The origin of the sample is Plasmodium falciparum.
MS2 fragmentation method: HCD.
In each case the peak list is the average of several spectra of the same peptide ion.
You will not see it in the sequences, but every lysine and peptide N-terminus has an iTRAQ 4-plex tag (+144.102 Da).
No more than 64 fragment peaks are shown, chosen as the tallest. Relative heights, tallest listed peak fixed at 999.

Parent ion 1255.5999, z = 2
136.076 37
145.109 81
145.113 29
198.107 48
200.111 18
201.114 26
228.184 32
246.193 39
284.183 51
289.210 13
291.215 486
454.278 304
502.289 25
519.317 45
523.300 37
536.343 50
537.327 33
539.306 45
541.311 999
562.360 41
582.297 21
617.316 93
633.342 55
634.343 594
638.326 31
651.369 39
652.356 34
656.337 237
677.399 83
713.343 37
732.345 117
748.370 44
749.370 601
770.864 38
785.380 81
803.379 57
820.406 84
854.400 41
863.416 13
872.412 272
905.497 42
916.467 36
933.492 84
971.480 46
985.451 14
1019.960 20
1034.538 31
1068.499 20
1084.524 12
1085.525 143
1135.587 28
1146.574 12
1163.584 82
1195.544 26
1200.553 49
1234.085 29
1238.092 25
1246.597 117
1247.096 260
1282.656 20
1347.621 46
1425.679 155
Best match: RAFDDAITEFDNVSEDSYK - firm
Matched intensity: 87%
Source protein: 14-3-3 protein I (14-3-3I, C0H4V6)
Protein positions: 209-227
Order not shown by the fragments: R1-F3
Fragment matches:
  136.076 immonium Y
  145.109 tag ion
  291.215 y1+
  454.278 y2+
  502.289 b3-NH3+
  519.317 b3+
  523.300 y3-H2O+
  541.311 y3+
  582.297 b9++
  617.316 b4-NH3+
  634.343 b4+
  638.326 y4-H2O+
  656.337 y4+
  713.343 b11++
  732.345 b5-NH3+
  749.370 b5+
  785.380 y5+
  803.379 b6-NH3+
  820.406 b6+
  854.400 y6-H2O+
  863.416 b14++
  872.412 y6+
  905.497 a7+
  916.467 b7-NH3+
  933.492 b7+
  971.480 y7+
  985.451 b16++
  1019.960 b17-H2O++
  1034.538 b8+
  1068.499 y8-NH3+
  1085.525 y8+
  1135.587 a9+
  1163.584 b9+
  1200.553 y9+
  1246.597 p-H2O++
  1247.096 p-NH3++
  1347.621 y10+
  1425.679 b11+